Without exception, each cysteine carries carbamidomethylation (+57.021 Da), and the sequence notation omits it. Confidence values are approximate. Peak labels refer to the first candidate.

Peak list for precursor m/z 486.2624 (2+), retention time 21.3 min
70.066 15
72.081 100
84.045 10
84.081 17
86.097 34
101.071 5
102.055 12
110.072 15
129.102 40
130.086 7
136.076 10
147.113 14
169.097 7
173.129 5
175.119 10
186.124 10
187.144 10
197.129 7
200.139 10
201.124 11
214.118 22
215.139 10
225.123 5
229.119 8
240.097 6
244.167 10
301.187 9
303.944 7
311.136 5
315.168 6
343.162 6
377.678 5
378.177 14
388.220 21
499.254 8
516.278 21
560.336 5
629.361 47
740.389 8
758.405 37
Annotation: 72.081 = imm(V), 629.361 = y6, 129.102 = y1-H2O, 758.405 = y7, 86.097 = imm(L/I), 214.118 = b3, 388.220 = y4, 516.278 = y5, 84.081 = imm(K-NH3), 70.066 = imm(P), 147.113 = y1, 102.055 = imm(E), 201.124 = VE-CO internal, 244.167 = y2, 84.045 = imm(E-H2O), 186.124 = a3, 301.187 = y3, 740.389 = y7-H2O, 229.119 = VE internal, 499.254 = y5-NH3, 130.086 = y1-NH3, 315.168 = a4, 343.162 = b4, 101.071 = imm(Q)
ID: GGVELQSGPK (99%)
PTMs: none; Theoretical neutral mass: 970.5084 Da; Bonds covered: 7 of 9; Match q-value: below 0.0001; Protein's organism: Mus musculus

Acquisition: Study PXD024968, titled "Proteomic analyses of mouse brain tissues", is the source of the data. Organism of origin: Mus musculus. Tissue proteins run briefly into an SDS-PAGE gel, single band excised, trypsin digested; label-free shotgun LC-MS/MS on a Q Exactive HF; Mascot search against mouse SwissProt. Digest: trypsin. The fragmentation method was HCD, and the measurements were made on Q Exactive HF.